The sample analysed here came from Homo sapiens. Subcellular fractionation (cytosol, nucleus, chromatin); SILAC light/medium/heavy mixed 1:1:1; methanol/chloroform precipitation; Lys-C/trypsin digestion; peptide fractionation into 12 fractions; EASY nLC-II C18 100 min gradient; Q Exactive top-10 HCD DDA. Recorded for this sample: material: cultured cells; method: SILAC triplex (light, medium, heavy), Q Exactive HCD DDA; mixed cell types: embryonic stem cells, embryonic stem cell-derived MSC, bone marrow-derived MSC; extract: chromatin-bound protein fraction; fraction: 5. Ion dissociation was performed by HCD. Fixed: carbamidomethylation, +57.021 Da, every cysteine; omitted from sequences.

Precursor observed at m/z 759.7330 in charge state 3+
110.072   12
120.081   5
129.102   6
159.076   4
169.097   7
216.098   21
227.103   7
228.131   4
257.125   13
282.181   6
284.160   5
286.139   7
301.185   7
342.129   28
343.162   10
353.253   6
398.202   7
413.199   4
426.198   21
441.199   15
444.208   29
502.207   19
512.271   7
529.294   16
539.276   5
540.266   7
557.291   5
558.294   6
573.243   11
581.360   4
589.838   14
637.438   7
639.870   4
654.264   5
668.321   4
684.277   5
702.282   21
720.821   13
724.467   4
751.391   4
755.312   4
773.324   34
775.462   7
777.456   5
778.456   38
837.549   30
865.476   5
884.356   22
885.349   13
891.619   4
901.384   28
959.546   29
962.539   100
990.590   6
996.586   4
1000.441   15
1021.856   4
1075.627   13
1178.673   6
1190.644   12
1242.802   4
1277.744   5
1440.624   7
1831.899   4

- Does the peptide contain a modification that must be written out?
  Nope.

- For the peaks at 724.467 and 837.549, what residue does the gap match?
  With a residue mass of 113.084, leucine or isoleucine (L/I) matches the gap of 113.082.

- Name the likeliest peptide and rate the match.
  - KKPALVSIPEDVVQAEAGGMHT 99%

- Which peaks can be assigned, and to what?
  773.324 is y8; 837.549 is b8; 901.384 is y9; 342.129 is PED internal; 884.356 is y9-NH3; 702.282 is y7; 502.207 is y5; 441.199 is PEDV internal; 1000.441 is y10; 589.838 is b11^2; 257.125 is y2; 720.821 is y14^2; 110.072 is immonium H; 573.243 is y6; 1440.624 is y14; 540.266 is PEDVV internal; 637.438 is b6; 1178.673 is b11; 282.181 is PAL internal; 129.102 is b2^2; 1277.744 is b12; 684.277 is y7-H2O; 755.312 is y8-H2O; 724.467 is b7; 668.321 is PEDVVQ internal; 581.360 is PALVSI internal

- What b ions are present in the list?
  b2, b6, b7, b8, b11 and b12.